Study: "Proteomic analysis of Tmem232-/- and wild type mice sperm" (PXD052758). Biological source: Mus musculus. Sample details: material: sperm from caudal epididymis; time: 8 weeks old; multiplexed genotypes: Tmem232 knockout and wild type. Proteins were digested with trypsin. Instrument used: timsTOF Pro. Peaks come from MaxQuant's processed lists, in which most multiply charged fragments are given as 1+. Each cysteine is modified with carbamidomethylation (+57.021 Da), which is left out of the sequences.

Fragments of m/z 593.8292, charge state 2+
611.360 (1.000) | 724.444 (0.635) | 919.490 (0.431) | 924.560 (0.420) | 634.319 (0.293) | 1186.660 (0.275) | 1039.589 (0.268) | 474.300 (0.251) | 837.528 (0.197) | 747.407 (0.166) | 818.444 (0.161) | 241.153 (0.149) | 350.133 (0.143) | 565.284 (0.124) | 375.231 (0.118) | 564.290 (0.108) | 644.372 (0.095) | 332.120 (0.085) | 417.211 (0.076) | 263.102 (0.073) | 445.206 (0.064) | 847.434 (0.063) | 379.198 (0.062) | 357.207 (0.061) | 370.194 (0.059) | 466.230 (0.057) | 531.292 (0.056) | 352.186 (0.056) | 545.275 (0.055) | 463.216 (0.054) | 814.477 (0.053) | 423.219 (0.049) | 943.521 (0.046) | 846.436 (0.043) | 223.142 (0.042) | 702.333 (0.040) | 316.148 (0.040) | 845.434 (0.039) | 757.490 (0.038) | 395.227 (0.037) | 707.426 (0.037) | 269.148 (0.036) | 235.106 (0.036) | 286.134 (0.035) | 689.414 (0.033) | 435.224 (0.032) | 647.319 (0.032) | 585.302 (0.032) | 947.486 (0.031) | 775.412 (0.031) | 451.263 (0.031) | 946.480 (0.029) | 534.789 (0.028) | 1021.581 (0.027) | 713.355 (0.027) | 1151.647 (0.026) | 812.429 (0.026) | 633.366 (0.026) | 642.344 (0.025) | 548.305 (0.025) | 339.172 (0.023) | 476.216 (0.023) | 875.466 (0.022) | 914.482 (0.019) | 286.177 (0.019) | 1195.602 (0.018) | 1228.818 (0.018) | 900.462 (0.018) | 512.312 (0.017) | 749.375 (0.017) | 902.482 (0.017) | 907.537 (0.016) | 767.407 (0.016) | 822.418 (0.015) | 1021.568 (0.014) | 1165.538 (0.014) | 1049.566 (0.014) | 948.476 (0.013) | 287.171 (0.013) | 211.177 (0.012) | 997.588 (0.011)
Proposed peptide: FDSLLHVTVR (prob. 99%)
PTMs: none; Precursor mass error: -5.7 ppm; Bond coverage: 7 of 9; From protein: Collagen alpha-5(VI) chain (Col6a5, A6H584); Protein positions: 1300-1309; Species: Mus musculus; Neutral mass: 1185.644 Da; Specificity: one end was not made by the enzyme; Order not shown by the fragments: T8-R10
Labelled peaks:
  235.106 a_2
  263.102 b_2
  316.148 internal-DSL
  332.120 b_3-H2O
  350.133 b_3
  375.231 y_3
  435.224 a_4
  445.206 b_4-H2O
  451.263 internal-SLLH
  463.216 b_4
  474.300 y_4
  611.360 y_5
  707.426 y_6-NH3
  713.355 b_6
  724.444 y_6
  812.429 b_7
  837.528 y_7
  907.537 y_8-NH3
  924.560 y_8
  1021.581 y_9-H2O
  1039.589 y_9
  1186.660 precursor